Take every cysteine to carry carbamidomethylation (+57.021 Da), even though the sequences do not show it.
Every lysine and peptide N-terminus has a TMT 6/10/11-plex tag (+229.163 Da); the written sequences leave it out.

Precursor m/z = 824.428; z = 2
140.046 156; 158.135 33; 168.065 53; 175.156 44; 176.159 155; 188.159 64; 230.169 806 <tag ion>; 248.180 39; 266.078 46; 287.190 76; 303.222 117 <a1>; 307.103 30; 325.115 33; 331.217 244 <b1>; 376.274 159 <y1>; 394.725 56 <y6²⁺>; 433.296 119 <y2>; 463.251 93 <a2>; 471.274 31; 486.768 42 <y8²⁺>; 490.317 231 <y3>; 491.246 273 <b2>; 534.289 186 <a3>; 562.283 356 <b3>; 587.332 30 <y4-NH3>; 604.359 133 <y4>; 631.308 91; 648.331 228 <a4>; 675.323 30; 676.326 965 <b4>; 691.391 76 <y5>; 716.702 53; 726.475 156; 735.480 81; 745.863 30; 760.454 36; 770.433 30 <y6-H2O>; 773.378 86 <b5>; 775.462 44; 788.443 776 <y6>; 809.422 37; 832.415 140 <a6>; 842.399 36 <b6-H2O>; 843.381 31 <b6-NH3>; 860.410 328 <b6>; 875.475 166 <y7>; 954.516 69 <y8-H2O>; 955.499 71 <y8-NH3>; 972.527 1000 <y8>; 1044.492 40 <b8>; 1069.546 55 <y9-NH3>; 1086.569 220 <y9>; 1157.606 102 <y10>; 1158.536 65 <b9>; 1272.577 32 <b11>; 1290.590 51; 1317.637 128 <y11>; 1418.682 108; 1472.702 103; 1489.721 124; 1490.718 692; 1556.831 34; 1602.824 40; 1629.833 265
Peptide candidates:
* TCANPSPSNGGK (confidence 99%)
Cleavages seen: 11 of 11; Source protein: Uncharacterized protein (NEMVEDRAFT_v1g112324, A7SBG8); Species: Nematostella vectensis

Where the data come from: The sample was sourced from Nematostella vectensis. Experimental condition: material: decellularized mesoglea (extracellular matrix). The proteins had been digested by trypsin. Instrument | Q Exactive.